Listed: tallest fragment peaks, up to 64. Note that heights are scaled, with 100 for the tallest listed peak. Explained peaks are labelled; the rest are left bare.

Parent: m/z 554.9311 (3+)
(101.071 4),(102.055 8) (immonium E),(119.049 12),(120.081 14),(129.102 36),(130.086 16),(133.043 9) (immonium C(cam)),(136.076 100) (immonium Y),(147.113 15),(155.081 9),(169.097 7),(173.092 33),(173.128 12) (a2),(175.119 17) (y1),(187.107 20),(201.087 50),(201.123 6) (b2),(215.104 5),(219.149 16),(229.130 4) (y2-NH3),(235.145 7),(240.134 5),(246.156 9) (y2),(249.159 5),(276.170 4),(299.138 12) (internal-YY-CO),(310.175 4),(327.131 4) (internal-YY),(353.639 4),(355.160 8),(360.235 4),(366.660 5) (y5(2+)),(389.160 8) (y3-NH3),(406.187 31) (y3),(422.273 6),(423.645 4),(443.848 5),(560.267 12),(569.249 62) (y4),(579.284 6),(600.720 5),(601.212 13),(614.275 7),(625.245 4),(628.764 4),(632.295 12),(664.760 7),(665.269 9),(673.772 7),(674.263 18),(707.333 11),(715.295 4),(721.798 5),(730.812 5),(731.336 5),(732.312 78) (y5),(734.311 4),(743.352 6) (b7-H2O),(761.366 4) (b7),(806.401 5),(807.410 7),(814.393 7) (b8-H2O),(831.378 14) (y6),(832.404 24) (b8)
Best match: SLKTEDSAVYYC(+57.02)AR
Confidence: very strong
PTMs: carbamidomethylation on C12; Molecular formula: C71H111N19O25S; Intensity explained: 49%; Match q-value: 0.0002; From protein: LOW QUALITY PROTEIN: uncharacterized protein (LOC106601675, A0ABM3EK03); Position in protein: 99-112; Organism: Salmo salar; Observed mass: 1661.771 Da; Order taken from the database: S1-L2, K3-S7

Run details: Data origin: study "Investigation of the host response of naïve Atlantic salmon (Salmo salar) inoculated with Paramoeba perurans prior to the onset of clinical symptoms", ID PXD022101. Sampled organism(s): Salmo salar. Sample conditions: material: blood serum. The protease used was trypsin. Instrument = Q Exactive; fragmentation = HCD.